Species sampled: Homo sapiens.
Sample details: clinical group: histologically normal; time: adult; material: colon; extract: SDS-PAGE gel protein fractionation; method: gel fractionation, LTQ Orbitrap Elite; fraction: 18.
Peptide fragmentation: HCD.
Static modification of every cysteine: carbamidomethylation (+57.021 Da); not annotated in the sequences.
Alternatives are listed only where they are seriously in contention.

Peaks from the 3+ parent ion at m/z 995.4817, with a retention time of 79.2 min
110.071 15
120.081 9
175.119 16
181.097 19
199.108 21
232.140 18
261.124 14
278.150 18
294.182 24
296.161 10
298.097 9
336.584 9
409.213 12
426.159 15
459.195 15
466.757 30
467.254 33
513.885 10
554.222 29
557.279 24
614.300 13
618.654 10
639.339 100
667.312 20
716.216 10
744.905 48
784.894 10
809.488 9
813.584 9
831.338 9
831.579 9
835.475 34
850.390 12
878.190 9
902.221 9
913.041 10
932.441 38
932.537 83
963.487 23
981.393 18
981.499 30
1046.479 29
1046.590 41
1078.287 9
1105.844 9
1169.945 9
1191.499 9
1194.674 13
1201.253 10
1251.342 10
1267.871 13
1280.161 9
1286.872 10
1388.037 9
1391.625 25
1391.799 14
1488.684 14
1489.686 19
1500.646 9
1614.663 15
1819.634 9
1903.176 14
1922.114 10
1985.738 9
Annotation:
immonium H	110.07
immonium F	120.08
y1	175.12
y2	232.14
b2	298.10
b3	426.16
y8++	466.76
b4	554.22
y5	639.34
b5	667.31
y13++	744.91
y23++	1280.16
First choice: CHQQLNSLPTMEGPPTFNPPVPYFGR (prob. 60%)
Precursor neutral mass: 2983.423 Da